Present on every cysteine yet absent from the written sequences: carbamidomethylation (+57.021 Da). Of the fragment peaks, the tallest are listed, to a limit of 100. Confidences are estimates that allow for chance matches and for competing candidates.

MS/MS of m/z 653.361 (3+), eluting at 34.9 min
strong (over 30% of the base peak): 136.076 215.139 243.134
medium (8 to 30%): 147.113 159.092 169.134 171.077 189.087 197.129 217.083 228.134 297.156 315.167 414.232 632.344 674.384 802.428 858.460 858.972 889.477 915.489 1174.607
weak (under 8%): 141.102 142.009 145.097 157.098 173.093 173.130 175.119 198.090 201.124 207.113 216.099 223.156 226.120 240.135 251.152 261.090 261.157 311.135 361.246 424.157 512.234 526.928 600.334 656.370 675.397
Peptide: IELNSVKGEVSQAQNTLK [high]
PTMs: none
Explained intensity: 47%
Bond coverage: 7 of 17
Source protein: Early endosome antigen 1 (Eea1, Q8BL66)
Position in protein: 931-948
Neutral mass: 1957.061 Da
Residues the ladder does not order: I1-E2, L3-V6, G8-V10, S11-Q12, A13-N15, T16-L17
Peak assignments: 147.113: y(1), 215.139: a(2), 216.099: internal SQ, 228.134: internal LN, 243.134: b(2), 297.156: internal LNS-H2O, 315.167: internal LNS, 361.246: y(3), 414.232: internal LNSV, 656.370: b(6), 674.384: y(6), 858.460: y(16)^2+, 889.477: y(8), 1174.607: y(11)

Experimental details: The origin of the sample is Mus musculus. The study asks how glucose availability shapes the cargo of extracellular vesicles released by gastric cancer cells. GAN-KP mouse gastric cancer cells were cultured in normal glucose, high glucose or long-term high glucose (a model of chronic diabetes), and EVs from the conditioned media were profiled by proteomics and transcriptomics. Sample conditions: strain: GAN-KP gastric cancer cells; material: extracellular vesicles from conditioned medium. The protease here was trypsin. Instrument of acquisition: Q Exactive.